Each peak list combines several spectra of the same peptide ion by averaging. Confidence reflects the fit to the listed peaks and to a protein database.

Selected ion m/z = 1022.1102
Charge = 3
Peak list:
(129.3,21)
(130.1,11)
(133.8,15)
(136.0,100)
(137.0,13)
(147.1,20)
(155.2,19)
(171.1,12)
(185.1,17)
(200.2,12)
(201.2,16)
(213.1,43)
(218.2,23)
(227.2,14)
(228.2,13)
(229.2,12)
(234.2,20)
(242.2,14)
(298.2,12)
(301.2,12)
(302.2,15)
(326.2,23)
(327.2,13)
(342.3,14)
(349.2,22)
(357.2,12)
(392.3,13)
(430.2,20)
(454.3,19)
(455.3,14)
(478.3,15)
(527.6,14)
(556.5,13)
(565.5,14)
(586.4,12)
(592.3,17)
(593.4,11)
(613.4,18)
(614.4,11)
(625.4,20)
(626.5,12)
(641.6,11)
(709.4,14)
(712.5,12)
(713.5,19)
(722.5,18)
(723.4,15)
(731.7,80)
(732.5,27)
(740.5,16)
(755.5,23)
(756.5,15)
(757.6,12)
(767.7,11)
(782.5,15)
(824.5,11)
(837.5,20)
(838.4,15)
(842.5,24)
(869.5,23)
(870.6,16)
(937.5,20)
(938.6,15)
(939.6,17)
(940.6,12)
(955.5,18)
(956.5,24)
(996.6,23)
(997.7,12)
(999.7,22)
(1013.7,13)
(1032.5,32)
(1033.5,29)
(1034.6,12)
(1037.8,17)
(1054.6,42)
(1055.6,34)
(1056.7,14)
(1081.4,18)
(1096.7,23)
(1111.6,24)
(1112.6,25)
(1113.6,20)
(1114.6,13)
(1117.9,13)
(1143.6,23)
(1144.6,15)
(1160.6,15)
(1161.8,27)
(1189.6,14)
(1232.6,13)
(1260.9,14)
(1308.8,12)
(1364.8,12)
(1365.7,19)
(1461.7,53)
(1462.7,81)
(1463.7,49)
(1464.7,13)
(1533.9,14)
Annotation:
- y1+ +K, 147.1
- y2+ +A, 218.2
- y3+ +M, 349.2
- y4+ +E, 478.3
- y5+ +F, 625.4
- y6+ +D, 740.5
- y7+ +E, 869.5
- y8+ +Y, 1032.5
- y9+ +Q, 1160.6
- y11+ +GF, 1364.8
- y12+ +P, 1461.7
- y12++, 731.7
- b2+ +DP, 213.1
- b3+ +E, 342.3
- b5+ +LH, 592.3
- b6+ +Y, 755.5
- b8+ +SL, 955.5
- b9+ +V, 1054.6
- b10+ +G, 1111.6
- b10++, 556.5
- y2-H2O+, 200.2
- y2-NH3+, 201.2
- b8-H2O+, 937.5
- a2+, 185.1
- immonium Y, 136.0
- b6+ isotope, 756.5
- y7+ isotope, 870.6
- b8-H2O+ isotope, 938.6
Candidates, best first:
#1 DPELHYSLVGC(cam)TC(cam)APGFQYEDFEMAK (prob. 99%)
PTMs: carbamidomethylation on C11 and carbamidomethylation on C13; Molecular formula: C135H194N32O44S3; Calculated mass: 3063.3089 Da; Explained intensity: 37%; Cleavages seen: 18 of 25

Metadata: Taxonomy: Zea mays. The method of fragmentation was HCD. Fragments were measured at unit resolution, so match them within 0.5 m/z.